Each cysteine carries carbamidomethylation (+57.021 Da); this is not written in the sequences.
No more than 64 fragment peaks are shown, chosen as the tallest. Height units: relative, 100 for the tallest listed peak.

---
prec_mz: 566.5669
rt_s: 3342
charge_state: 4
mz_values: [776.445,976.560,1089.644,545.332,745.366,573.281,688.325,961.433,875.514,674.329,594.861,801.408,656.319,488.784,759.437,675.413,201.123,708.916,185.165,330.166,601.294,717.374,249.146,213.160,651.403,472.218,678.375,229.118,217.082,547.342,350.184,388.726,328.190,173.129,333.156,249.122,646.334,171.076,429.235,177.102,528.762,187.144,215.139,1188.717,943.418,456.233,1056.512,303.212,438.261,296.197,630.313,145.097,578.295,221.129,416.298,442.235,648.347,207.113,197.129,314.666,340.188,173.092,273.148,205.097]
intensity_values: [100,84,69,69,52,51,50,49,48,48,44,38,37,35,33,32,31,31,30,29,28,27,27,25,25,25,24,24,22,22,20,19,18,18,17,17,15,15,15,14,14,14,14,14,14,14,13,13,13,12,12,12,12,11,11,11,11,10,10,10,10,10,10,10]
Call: LRDGMTATDLVLTVTQMLRK with an M+1 precursor
Reliability: 90%
Elemental formula: C96H172N28O30S2
Calculated monoisotopic mass: 2261.2236 Da
Backbone bonds with an ion: 13 of 19
Residues the ladder does not order: L1-M5, T15-Q16, R19-K20
Ions assigned: y2 = 303.212 | y3 = 416.298 | y4 = 547.342 | y6 = 776.445 | y6²⁺ = 388.726 | y7 = 875.514 | y7²⁺ = 438.261 | y8 = 976.560 | y8²⁺ = 488.784 | y9 = 1089.644 | y9²⁺ = 545.332 | y10 = 1188.717 | y10²⁺ = 594.861 | y11²⁺ = 651.403 | y12²⁺ = 708.916 | y13²⁺ = 759.437 | b5 = 573.281 | b6 = 674.329 | b7 = 745.366 | b9 = 961.433 | b6-H2O = 656.319 | b9-H2O²⁺ = 472.218 | b10-H2O = 1056.512 | b10-H2O²⁺ = 528.762 | b11-H2O²⁺ = 578.295 | a6 = 646.334 | a7 = 717.374 | internal TA-CO = 145.097 | internal TA = 173.092 | internal TV-CO = 173.129 | internal LV-CO = 185.165 | internal LT-CO = 187.144 | internal LT-H2O = 197.129 | internal TV = 201.123 | internal LV = 213.160 | internal LT = 215.139 | internal TD = 217.082 | internal DL = 229.118 | internal TDL = 330.166 | internal TDLV = 429.235

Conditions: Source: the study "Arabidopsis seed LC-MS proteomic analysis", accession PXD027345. Source species: Arabidopsis thaliana. Enzyme: trypsin. Spectra were acquired by HCD fragmentation; the instrument was Q Exactive HF.